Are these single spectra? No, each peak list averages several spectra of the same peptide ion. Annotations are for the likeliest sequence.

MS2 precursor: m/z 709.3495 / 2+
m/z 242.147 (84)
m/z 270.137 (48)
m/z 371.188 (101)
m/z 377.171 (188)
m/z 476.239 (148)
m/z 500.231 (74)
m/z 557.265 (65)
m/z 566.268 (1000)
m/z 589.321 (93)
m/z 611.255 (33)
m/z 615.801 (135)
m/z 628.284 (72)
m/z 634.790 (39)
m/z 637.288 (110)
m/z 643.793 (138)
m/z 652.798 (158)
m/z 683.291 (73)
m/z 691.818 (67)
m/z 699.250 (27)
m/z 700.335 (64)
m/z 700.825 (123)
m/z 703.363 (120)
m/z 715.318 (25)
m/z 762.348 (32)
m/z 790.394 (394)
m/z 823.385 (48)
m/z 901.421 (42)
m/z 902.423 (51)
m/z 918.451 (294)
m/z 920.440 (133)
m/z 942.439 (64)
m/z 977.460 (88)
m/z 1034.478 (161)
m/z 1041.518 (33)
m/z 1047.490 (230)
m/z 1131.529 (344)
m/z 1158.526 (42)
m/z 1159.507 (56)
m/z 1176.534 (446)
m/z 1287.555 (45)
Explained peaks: 377.17 y3 +SDR, 476.24 y4 +V, 589.32 y5 +L, 703.36 y6 +N, 790.39 y7 +S, 918.45 y8 +Q, 1047.49 y9 +E, 1176.53 y10 +E, 652.80 y11 2+ +Q, 242.15 b2 +IQ, 371.19 b3 +E, 500.23 b4 +E, 628.28 b5 +Q, 715.32 b6 +S, 942.44 b8 +NL, 901.42 y8-NH3, 1158.53 y10-H2O, 1159.51 y10-NH3, 1287.56 y11-NH3, 643.79 y11-H2O 2+, 611.26 b5-NH3, 700.34 prec-H2O 2+, 700.83 prec-NH3 2+
First choice: IQEEQSNLVSDR
ID confidence: secure, 99%
Other contenders: -
Modifications: none; Formula: C57H96N18O24; Monoisotopic mass: 1416.6845 Da; Intensity explained: 55%; Residues whose order the peaks leave open: S10-R12

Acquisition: Species of origin: Zea mays. Fragmented using CID.